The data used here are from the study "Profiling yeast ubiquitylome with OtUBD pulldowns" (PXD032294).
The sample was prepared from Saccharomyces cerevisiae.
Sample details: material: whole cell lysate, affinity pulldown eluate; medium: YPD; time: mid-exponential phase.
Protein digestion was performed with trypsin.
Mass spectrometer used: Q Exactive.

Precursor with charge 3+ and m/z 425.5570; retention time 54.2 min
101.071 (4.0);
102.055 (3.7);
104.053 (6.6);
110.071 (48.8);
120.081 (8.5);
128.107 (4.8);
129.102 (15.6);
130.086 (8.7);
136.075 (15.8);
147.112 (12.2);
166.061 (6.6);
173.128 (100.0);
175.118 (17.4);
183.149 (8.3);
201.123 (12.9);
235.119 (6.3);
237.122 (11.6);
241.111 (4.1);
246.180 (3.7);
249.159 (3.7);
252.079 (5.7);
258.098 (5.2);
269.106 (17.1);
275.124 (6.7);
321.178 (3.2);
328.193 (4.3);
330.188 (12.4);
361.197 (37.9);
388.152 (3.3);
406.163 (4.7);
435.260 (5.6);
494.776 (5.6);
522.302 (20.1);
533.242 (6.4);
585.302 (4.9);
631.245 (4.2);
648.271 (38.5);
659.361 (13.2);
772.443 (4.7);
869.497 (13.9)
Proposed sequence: MHHPLHSLFR (confident, 99%)
Formula: C58H87N19O12S | Theoretical neutral mass: 1273.6502 Da | Error: -0.8 ppm | Share of listed intensity explained: 33% | Bonds covered: 6 of 9 | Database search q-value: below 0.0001 | Source protein: Lanosterol 14-alpha demethylase CYP51 (ERG11, P10614) | Order taken from the database: M1-H2, S7-F9
Labelled peaks: 175.12 is y_1, 522.30 is y_4, 659.36 is y_5, 772.44 is y_6, 869.50 is y_7, 269.11 is b_2, 406.16 is b_3, 321.18 is y_5-H2O^2, 494.78 is y_8-H2O^2, 388.15 is b_3-H2O, 241.11 is a_2, 104.05 is immonium M, 110.07 is immonium H, 120.08 is immonium F